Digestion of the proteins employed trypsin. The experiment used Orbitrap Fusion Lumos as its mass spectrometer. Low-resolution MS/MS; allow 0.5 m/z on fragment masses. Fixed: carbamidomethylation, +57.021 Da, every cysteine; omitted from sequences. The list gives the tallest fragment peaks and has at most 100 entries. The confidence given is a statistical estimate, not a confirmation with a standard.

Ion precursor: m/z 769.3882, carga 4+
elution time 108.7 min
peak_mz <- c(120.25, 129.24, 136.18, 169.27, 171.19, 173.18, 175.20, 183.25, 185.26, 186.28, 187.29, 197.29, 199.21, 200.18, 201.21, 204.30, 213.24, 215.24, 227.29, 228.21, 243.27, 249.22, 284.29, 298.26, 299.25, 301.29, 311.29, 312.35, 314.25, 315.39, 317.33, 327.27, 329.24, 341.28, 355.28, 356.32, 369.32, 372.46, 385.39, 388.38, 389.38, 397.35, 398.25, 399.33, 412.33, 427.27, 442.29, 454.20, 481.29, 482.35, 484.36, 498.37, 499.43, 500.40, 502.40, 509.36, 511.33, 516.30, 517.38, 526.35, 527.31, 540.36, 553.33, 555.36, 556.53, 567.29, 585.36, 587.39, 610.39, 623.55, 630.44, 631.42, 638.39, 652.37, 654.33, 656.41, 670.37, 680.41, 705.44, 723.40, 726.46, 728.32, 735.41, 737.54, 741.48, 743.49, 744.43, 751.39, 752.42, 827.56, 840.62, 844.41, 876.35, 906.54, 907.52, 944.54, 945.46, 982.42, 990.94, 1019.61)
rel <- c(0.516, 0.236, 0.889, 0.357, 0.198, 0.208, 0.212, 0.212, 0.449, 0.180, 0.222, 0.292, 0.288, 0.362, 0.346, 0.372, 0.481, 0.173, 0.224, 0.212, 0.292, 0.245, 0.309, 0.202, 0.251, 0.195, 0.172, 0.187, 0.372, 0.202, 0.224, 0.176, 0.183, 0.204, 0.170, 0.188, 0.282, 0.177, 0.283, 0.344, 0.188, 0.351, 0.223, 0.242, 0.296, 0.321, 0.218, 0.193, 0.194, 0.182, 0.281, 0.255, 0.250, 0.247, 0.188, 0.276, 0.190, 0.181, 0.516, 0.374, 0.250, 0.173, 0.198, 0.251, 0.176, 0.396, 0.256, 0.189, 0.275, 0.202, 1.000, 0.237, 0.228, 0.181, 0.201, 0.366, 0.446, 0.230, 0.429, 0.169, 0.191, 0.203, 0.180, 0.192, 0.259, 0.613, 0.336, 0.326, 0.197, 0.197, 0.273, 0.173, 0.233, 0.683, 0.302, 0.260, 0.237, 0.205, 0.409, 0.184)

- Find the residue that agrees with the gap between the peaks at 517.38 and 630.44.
  gap=113.06; residue=leucine or isoleucine (L/I); residue mass=113.08

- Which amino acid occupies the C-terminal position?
  K = lysine.

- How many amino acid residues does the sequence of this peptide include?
  29 residues.

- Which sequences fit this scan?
  LSPVGTFQNVDNGPNEEADALYLIEALGK - 99%

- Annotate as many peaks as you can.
  120.25 immonium F, 136.18 immonium Y, 173.18 a2+, 204.30 y2+, 298.26 b3+, 299.25 y3-H2O+, 317.33 y3+, 369.32 a4+, 388.38 y4+, 397.35 b4+, 517.38 y5+, 555.36 b6+, 630.44 y6+, 631.42 y6+ 13C, 743.49 y7+, 744.43 y7+ 13C, 906.54 y8+, 907.52 y8+ 13C, 944.54 b9+, 1019.61 y9+ or b20-H2O++